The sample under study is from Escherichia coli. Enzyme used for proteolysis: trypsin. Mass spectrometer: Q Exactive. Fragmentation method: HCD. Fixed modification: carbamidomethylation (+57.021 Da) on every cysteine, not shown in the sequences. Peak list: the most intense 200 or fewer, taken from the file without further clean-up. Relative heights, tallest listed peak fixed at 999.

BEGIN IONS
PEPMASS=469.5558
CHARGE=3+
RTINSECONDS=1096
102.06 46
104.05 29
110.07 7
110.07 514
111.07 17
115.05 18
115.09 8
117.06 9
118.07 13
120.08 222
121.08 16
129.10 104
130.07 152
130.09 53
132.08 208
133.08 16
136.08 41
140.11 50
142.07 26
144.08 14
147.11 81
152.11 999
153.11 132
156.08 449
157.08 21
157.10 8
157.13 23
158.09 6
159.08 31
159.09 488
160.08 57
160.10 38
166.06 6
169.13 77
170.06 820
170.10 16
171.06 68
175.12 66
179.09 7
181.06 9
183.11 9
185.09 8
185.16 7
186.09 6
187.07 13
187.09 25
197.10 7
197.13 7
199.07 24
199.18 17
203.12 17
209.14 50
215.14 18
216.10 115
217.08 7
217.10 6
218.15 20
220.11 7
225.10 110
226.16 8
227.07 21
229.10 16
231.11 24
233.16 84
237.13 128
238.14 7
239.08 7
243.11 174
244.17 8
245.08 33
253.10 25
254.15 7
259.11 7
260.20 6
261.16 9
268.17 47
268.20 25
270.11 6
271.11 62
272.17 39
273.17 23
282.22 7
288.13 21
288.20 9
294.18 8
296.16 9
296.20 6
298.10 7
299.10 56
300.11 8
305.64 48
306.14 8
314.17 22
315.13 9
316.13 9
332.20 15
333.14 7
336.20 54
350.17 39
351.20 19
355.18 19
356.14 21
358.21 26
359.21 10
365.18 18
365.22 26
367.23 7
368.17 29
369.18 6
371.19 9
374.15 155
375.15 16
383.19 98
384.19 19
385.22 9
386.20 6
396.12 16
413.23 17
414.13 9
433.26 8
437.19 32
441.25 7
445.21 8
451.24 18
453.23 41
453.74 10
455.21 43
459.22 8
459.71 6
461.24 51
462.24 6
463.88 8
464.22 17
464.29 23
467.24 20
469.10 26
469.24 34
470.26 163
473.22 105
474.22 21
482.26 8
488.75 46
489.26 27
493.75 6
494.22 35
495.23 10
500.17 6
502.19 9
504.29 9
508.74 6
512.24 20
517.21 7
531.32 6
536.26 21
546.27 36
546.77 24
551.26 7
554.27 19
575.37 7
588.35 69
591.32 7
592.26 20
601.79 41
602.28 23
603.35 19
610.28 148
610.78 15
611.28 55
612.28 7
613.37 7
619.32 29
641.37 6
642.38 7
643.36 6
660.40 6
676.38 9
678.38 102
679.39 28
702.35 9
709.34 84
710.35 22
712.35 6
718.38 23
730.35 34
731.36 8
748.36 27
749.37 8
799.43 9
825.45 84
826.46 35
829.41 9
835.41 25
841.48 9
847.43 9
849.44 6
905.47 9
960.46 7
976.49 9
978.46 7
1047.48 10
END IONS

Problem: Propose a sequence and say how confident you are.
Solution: WEDAK[Crotonyl]VHVMSH (prob. 90%)

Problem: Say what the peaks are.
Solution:
| m/z | ion |
|---|---|
| 110.07 | immonium H |
| 159.09 | immonium W |
| 156.08 | y1 |
| 243.11 | y2 |
| 374.15 | y3 |
| 610.28 | y5 |
| 225.10 | y2-H2O |
| 473.22 | y4 |
| 383.19 | int(DAK[Crotonyl]) |
| 709.34 | y6 |
| 611.28 | y5 isotope |
| 336.20 | int(VHV) |
| 305.64 | y5++ |
| 102.06 | immonium E |
| 488.75 | y8++ |
| 455.21 | y4-H2O |
| 601.79 | y10-H2O++ |
| 453.23 | y7++ |
| 160.10 | immonium W isotope |
| 546.27 | y9++ |
| 368.17 | int(HVM) |
| 104.05 | immonium M |
| 489.26 | y8++ isotope |
| 546.77 | y9++ isotope |
| 602.28 | y10-NH3++ |
| 710.35 | y6 isotope |
| 288.13 | a2 |
| 474.22 | y4 isotope |
| 356.14 | y3-H2O |
| 157.08 | y1 isotope |
| 467.24 | int(VHVM) |
| 512.24 | int(EDAK[Crotonyl]) |
| 592.26 | y5-H2O |
| 355.18 | y6++ |
| 384.19 | int(DAK[Crotonyl]) isotope |
| 111.07 | immonium H isotope |
| 375.15 | y3 isotope |
| 453.74 | y7++ isotope |
| 502.19 | b4 |
| 905.47 | y7 |
| 316.13 | b2 |
| 504.29 | int(AK[Crotonyl]VH) |
| 976.49 | y8 |
| 463.88 | prec-NH3+++ |
| 459.22 | b7-NH3++ |
| 306.14 | y5++ isotope |
| 433.26 | int(K[Crotonyl]VH) |
| 482.26 | int(DAK[Crotonyl]V) |
| 367.23 | int(AK[Crotonyl]V) |
| 612.28 | y5 2nd isotope |
| 369.18 | int(HVM) isotope |
| 459.71 | b7-NH3++ isotope |
| 508.74 | b8-NH3++ |

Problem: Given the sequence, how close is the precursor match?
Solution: Calculated m/z 469.5556 implies an error of +0.5 ppm.

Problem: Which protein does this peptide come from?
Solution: Branched-chain-amino-acid aminotransferase (ilvE, P0AB82), residues 18 to 28.